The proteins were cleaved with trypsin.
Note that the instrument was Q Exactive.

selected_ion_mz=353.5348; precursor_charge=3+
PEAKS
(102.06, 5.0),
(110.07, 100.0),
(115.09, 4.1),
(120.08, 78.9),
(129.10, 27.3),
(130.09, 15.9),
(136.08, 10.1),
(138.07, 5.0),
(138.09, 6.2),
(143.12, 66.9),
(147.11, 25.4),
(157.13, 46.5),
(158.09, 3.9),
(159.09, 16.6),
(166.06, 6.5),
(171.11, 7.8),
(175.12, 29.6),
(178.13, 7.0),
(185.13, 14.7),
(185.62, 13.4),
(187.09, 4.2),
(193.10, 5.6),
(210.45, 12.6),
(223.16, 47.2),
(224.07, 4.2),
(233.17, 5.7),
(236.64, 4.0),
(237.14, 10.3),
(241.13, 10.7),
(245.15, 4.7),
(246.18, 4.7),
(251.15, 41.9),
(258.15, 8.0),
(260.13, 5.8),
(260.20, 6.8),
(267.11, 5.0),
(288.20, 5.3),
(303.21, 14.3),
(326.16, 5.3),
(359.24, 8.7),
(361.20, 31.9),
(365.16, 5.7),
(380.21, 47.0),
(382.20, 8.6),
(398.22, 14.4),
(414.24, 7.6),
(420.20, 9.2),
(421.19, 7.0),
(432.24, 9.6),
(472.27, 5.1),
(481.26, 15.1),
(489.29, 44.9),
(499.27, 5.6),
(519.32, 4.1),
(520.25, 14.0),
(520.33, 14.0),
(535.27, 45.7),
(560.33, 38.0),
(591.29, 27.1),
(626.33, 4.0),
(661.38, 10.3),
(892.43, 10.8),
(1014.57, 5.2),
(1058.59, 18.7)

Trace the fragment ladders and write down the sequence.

Neutral mass 1057.583 Da (precursor m/z 353.5348, 3+).

For the y series, read from the C-terminus and start from water plus a proton (19.018):
y1 147.11: +128.09 = K
y2 303.21: +156.10 = R
y3 489.29: +186.08 = W
y4 560.33: +71.04 = A
y5 661.38: +101.05 = T
Last y ion to MH+: 397.21 = an open gap

Stepping through the b ions from the N-terminus, beginning from a proton (1.007):
b2 251.15: +250.14 = a gap consistent with H + L/I
b3 398.22: +147.07 = F
b4 499.27: +101.05 = T

That gives {250.14}FTAWRK; these steps do not settle the rest.

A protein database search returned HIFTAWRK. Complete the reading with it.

HI weighs 250.143, for the gap of 250.14.
The peptide's calculated mass is 1057.582 Da.

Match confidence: 99%
Assigned peaks:
110.07	imm. H
120.08	imm. F
129.10	y1-H2O+
130.09	y1-NH3+
147.11	y1+
159.09	imm. W
223.16	a2+
236.64	y3-NH3++
241.13	b4-H2O++
245.15	y3++
251.15	b2+
303.21	y2+
380.21	b3-H2O+
398.22	b3+
472.27	y3-NH3+
481.26	b4-H2O+
489.29	y3+
499.27	b4+
560.33	y4+
661.38	y5+
1058.59	precursor+